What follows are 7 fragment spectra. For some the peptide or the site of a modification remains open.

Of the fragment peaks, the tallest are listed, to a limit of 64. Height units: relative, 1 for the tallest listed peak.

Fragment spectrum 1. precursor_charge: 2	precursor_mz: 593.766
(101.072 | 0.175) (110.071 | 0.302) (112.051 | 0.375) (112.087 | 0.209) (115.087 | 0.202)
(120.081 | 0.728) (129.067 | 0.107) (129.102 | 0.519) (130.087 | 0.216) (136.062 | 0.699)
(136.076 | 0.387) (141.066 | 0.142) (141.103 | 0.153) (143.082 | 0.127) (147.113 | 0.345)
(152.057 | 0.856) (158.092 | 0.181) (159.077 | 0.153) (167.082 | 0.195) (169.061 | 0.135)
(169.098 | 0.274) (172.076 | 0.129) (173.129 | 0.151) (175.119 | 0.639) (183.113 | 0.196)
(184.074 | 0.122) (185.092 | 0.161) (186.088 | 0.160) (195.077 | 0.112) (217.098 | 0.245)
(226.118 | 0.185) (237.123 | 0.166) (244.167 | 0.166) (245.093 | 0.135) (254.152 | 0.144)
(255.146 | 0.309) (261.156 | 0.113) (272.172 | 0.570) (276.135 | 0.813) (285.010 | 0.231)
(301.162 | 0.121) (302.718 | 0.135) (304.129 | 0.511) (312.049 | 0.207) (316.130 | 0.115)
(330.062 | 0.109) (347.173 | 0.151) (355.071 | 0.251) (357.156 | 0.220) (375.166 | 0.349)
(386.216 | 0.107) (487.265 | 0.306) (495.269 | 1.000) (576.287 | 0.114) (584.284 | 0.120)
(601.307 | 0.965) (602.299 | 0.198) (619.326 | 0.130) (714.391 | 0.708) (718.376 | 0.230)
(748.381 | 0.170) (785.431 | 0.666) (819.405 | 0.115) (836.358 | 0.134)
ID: SS(+79.97)FAINTNPR
Posterior probability: 70%
Could also be: S(+79.97)SFAINTNPR - 25%
From protein: non-specific serine/threonine protein kinase (mus-59, Q7SCY3) | Organism: Neurospora crassa
Annotated peaks (first sequence):
imm. R-NH3: 112.087
imm. F: 120.081
y1-NH3: 158.092
y1: 175.119
y2-NH3: 255.146
y2: 272.172
y5^2+: 301.162
b3-H3PO4: 304.129
b4-H3PO4: 375.166
y3: 386.216
y4: 487.265
y5-NH3: 584.284
y5: 601.307
b6-H3PO4: 602.299
y6: 714.391
y7: 785.431

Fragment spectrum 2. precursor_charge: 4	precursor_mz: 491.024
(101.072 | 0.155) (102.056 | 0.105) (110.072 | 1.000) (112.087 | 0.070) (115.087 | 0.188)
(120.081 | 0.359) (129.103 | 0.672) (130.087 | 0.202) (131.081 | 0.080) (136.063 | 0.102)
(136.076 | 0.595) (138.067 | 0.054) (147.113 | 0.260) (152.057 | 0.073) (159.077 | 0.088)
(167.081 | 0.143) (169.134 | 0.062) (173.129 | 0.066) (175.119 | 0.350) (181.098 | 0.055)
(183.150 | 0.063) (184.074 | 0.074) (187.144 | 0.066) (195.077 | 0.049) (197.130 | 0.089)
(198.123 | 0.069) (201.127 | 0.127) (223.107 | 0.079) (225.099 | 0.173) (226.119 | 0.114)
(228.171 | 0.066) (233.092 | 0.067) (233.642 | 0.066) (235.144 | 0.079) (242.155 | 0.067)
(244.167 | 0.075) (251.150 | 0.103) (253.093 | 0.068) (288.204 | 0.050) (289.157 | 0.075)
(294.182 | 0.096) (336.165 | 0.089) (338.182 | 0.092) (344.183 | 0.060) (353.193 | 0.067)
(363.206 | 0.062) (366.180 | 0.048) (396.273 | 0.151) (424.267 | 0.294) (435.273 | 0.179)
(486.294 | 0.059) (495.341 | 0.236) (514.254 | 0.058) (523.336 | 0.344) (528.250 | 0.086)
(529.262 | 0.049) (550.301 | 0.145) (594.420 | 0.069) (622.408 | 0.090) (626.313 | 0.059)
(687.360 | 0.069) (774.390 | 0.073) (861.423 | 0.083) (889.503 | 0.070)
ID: RGPLVVYSAETDGKDLIK
Posterior probability: 90%
Calculated mass: 1960.0629 Da | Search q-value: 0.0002 | From protein: 60S ribosomal protein L4-A (NCU03757, Q1K7B7) | Organism: Neurospora crassa
Annotated peaks:
imm. E: 102.056
imm. R-NH3: 112.087
y1-H2O: 129.103
y1-NH3: 130.087
imm. Y: 136.076
y1: 147.113
y3^2+: 187.144
a4: 396.273
b4: 424.267
a5: 495.341
b5: 523.336
b6: 622.408
y8: 889.503

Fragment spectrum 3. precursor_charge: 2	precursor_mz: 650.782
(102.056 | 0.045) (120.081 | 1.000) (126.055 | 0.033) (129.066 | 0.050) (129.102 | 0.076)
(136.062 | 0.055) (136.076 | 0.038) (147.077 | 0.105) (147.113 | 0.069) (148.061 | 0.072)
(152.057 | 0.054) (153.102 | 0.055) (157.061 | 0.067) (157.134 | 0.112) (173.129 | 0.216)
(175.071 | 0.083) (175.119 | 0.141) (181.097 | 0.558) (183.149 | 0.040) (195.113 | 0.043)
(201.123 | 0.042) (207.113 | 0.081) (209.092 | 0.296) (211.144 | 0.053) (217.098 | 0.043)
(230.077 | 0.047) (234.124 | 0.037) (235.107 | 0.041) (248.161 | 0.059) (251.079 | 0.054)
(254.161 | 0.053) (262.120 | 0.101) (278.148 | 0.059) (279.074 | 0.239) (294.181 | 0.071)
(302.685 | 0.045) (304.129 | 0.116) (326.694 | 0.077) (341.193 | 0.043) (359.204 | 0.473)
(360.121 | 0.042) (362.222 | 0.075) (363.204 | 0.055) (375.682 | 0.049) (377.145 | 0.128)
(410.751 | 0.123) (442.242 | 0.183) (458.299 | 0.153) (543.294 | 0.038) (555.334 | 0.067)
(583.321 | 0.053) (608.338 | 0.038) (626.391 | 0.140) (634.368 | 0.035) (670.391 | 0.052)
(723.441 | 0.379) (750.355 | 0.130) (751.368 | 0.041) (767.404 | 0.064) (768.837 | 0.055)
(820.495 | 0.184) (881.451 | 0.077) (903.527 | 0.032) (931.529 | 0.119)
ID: SSFNDPLT(+79.97)PSR
Posterior probability: 98%
Calculated mass: 1299.5496 Da | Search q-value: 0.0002 | From protein: Uncharacterized protein (NCU01277, Q7S7B5) | Organism: Neurospora crassa
Annotated peaks:
imm. F: 120.081
a2: 147.077
b2-H2O: 157.061
b2: 175.071
y1: 175.119
b3-H2O: 304.129
y6-H3PO4^2+: 326.694
y3-H2O: 341.193
y3: 359.204
y6^2+: 375.682
internal-FND: 377.145
y4-H3PO4: 442.242
y6: 750.355
y7-H3PO4: 767.404
y8-H3PO4: 881.451

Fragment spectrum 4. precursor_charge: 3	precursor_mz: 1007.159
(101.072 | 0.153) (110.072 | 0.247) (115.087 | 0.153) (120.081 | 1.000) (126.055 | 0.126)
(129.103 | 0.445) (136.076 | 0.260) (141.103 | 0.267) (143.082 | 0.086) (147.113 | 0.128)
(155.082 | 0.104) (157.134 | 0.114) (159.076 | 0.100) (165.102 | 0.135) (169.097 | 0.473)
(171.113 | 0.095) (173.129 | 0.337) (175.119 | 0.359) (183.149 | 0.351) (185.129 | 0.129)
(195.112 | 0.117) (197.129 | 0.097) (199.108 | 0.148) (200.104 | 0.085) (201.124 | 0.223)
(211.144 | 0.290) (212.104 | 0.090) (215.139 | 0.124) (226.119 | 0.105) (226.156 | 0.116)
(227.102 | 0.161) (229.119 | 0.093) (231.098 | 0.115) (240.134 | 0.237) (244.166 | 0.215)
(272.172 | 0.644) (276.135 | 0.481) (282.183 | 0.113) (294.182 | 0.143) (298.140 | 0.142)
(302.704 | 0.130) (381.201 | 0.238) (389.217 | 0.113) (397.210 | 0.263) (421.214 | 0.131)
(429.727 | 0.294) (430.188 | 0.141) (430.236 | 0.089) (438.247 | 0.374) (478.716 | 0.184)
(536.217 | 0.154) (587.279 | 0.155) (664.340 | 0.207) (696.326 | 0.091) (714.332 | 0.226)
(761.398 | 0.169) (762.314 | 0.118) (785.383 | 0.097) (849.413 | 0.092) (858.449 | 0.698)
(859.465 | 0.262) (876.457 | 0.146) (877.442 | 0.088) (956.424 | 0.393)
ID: FQLPALDFSFAPLTEGTDIPPPEPS(+79.97)PR
Posterior probability: 90%
Calculated mass: 3018.4416 Da | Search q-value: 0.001 | From protein: Uncharacterized protein (NCU00654, Q7SHZ8) | Organism: Neurospora crassa
Annotated peaks:
imm. Q: 101.072
imm. F: 120.081
internal-PA-CO: 141.103
internal-AL-CO: 157.134
internal-GT: 159.076
internal-PA: 169.097
y1: 175.119
internal-LP-CO: 183.149
internal-AL: 185.129
internal-PP: 195.112
internal-LT-H2O: 197.129
internal-PE-CO: 199.108
internal-LD-CO: 201.124
internal-LP: 211.144
internal-LT: 215.139
internal-PE: 227.102
internal-LD: 229.119
internal-TE: 231.098
y2: 272.172
b2: 276.135
internal-LPA: 282.183
y7-H3PO4^2+: 381.201
b3: 389.217
internal-PALD: 397.210
y8-H3PO4^2+: 429.727
y7^2+: 430.188
y4-H3PO4: 438.247
y8^2+: 478.716
y4: 536.217
y6-H3PO4: 664.340
y7-H3PO4: 761.398
y6: 762.314
y8-H3PO4: 858.449
y8: 956.424

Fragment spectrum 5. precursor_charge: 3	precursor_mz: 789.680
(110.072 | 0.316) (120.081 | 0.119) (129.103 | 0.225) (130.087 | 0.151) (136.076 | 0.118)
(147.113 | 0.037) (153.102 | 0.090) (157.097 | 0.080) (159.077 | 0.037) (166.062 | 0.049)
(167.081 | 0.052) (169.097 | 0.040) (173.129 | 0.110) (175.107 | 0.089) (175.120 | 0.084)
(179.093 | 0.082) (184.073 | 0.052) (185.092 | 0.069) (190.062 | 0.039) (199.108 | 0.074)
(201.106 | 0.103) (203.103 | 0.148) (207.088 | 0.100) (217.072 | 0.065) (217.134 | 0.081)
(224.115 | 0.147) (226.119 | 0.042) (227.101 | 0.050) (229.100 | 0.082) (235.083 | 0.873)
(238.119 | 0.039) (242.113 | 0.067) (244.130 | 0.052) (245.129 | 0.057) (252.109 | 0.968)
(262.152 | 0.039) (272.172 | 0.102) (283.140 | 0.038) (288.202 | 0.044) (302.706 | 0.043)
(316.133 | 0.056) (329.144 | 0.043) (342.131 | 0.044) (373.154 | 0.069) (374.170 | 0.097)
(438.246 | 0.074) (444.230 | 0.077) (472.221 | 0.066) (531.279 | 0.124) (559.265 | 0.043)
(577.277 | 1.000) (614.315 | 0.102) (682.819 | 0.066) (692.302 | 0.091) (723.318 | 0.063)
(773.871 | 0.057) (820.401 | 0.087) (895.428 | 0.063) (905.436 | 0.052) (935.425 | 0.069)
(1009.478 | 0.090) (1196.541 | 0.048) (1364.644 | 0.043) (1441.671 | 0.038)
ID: NHPMSGVLS(+79.97)PANFDKDPMSSR
Posterior probability: 99%
Calculated mass: 2366.0185 Da | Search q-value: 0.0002 | From protein: RNA-binding protein VTS1 (vts1, Q7RZQ3) | Organism: Neurospora crassa
Annotated peaks:
imm. H: 110.072
imm. F: 120.081
internal-GV-CO: 129.103
internal-GV: 157.097
internal-PA: 169.097
y1: 175.120
internal-PM-CO: 201.106
a2: 224.115
internal-PM: 229.100
b2-NH3: 235.083
internal-DK: 244.130
y2-NH3: 245.129
b2: 252.109
y2: 262.152
internal-PAN: 283.140
internal-PMS: 316.133
internal-PMSG: 373.154
internal-KDPM: 472.221
y5-H2O: 559.265
y5: 577.277
y12^2+: 682.819
y6: 692.302
b7: 723.318
y14-H3PO4^2+: 773.871
y7: 820.401
b17-H3PO4^2+: 895.428
b9-H3PO4: 905.436
y8: 935.425
y19-H3PO4^2+: 1009.478
y10: 1196.541
y12: 1364.644

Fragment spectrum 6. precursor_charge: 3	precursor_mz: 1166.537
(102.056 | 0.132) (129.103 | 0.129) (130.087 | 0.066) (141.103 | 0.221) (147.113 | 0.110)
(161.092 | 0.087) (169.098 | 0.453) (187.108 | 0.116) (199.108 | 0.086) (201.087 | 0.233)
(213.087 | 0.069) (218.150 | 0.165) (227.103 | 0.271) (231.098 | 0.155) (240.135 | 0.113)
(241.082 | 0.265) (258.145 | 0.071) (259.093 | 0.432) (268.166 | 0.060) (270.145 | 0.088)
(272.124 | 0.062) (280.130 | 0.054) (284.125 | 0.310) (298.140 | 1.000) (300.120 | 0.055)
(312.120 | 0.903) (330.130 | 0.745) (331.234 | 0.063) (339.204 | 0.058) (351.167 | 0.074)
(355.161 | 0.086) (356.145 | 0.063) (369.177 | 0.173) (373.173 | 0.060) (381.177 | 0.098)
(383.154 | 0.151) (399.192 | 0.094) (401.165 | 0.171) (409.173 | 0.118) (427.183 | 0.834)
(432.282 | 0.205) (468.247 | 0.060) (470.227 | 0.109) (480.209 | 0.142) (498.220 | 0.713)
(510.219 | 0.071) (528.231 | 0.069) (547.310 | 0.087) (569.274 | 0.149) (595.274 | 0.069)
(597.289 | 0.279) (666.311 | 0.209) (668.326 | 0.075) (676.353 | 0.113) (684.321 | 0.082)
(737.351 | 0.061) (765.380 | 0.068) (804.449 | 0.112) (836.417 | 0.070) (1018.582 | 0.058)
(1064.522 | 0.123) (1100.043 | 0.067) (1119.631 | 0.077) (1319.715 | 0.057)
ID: EEAAPAEEAVSVAPEAETTS(+79.97)EAETTLKEDTLAK
Posterior probability: 35%
Could also be: EEAAPAEEAVSVAPEAETT(+79.97)SEAETTLKEDTLAK - 20%; EEAAPAEEAVSVAPEAET(+79.97)TSEAETTLKEDTLAK - 20%; EEAAPAEEAVS(+79.97)VAPEAETTSEAETTLKEDTLAK - 15%
From protein: AMP-activated protein kinase glycogen-binding domain-containing protein (NCU06247, Q7SBR0) | Organism: Neurospora crassa
Annotated peaks (first sequence):
a1: 102.056
y1-H2O: 129.103
y1-NH3: 130.087
internal-AP-CO: 141.103
y1: 147.113
internal-AP: 169.098
internal-VS: 187.108
internal-PE-CO: 199.108
internal-EA: 201.087
y2: 218.150
internal-PE: 227.103
a2: 231.098
internal-AAP: 240.135
b2-H2O: 241.082
internal-KE: 258.145
b2: 259.093
internal-VAP: 268.166
internal-EAA: 272.124
internal-PAE-H2O: 280.130
internal-PAE: 298.140
b3-H2O: 312.120
b3: 330.130
y3: 331.234
internal-EAAP: 369.177
a4: 373.173
b4-H2O: 383.154
b4: 401.165
internal-PAEE: 427.183
y4: 432.282
a5: 470.227
b5-H2O: 480.209
b5: 498.220
internal-PEAET: 528.231
y5: 547.310
internal-PAEEAV: 597.289
y6: 676.353
y7: 804.449
y9: 1018.582
y10: 1119.631
y12: 1319.715

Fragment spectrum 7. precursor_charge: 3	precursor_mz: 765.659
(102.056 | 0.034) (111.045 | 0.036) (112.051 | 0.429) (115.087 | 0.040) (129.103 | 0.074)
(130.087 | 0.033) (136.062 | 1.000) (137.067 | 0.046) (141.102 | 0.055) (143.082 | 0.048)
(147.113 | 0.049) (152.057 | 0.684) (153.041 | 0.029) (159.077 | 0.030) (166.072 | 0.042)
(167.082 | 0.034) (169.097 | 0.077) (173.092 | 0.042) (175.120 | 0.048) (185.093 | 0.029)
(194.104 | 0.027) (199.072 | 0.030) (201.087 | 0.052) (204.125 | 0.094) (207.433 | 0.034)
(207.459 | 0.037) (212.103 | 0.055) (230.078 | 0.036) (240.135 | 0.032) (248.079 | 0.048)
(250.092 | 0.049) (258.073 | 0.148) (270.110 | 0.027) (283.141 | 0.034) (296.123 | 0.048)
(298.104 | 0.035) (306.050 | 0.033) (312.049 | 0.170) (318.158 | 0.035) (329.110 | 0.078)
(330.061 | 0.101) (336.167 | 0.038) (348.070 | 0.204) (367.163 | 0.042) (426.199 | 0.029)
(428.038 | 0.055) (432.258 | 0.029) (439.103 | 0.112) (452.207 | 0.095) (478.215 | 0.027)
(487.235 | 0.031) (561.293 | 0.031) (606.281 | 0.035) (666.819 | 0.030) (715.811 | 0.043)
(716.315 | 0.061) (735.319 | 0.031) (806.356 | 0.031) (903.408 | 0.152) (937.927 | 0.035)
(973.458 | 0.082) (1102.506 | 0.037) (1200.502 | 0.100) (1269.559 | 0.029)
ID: AASASETAAPAPS(+79.97)EAPAEQESDK
Posterior probability: 60%
Could also be: AAS(+79.97)ASETAAPAPSEAPAEQESDK - 10%; AASASET(+79.97)AAPAPSEAPAEQESDK - 10%; AASAS(+79.97)ETAAPAPSEAPAEQESDK - 5%
From protein: PWWP domain-containing protein (crf4-3, Q7SH45) | Organism: Neurospora crassa
Annotated peaks (first sequence):
imm. E: 102.056
a2: 115.087
y1-H2O: 129.103
y1-NH3: 130.087
b2: 143.082
y1: 147.113
b3-H2O: 212.103
b4-H2O: 283.141
y8^2+: 452.207
y4: 478.215
y5: 606.281
y6: 735.319
y7: 806.356
y8: 903.408
y12-H3PO4: 1269.559

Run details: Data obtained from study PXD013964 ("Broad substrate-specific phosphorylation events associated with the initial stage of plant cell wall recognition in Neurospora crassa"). This one is from Neurospora crassa. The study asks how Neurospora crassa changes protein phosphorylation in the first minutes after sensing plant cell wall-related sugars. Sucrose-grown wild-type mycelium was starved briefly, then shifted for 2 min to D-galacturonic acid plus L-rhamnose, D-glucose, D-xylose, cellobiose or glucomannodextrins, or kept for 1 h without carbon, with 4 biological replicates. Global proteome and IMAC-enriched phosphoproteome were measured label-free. Cleavage enzyme: trypsin. The mass spectrometer used for acquisition was Q Exactive.